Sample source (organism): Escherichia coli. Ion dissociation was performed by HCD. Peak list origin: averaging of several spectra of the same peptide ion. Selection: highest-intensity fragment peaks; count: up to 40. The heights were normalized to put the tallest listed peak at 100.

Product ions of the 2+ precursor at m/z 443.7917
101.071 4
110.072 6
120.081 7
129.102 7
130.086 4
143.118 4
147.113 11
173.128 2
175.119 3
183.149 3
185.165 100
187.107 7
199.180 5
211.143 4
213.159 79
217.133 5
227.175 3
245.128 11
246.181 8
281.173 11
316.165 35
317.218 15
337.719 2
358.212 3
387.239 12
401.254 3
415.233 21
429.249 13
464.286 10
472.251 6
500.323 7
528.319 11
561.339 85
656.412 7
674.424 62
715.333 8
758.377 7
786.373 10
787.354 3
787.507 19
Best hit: VLLPFAVK
Estimated probability: 99%
Close rivals: none found
Modifications: none
Matched intensity: 84%
Order not shown by the fragments: none
Fragment annotation:
101.071 4 ?
110.072 6 ?
120.081 7 immonium F
129.102 7 y1-H2O
130.086 4 y1-NH3
143.118 4 ?
147.113 11 y1
173.128 2 ?
175.119 3 ?
183.149 3 internal LP-CO
185.165 100 a2
187.107 7 ?
199.180 5 internal LL-CO
211.143 4 internal LP
213.159 79 b2
217.133 5 internal PF-CO
227.175 3 internal LL
245.128 11 internal PF
246.181 8 y2
281.173 11 y5^2
316.165 35 internal PFA
317.218 15 y3
337.719 2 y6^2
358.212 3 internal LPF
387.239 12 ?
401.254 3 ?
415.233 21 internal PFAV
429.249 13 internal LPFA
464.286 10 y4
472.251 6 ?
500.323 7 ?
528.319 11 ?
561.339 85 y5
656.412 7 ?
674.424 62 y6
715.333 8 ?
758.377 7 ?
786.373 10 ?
787.354 3 ?
787.507 19 y7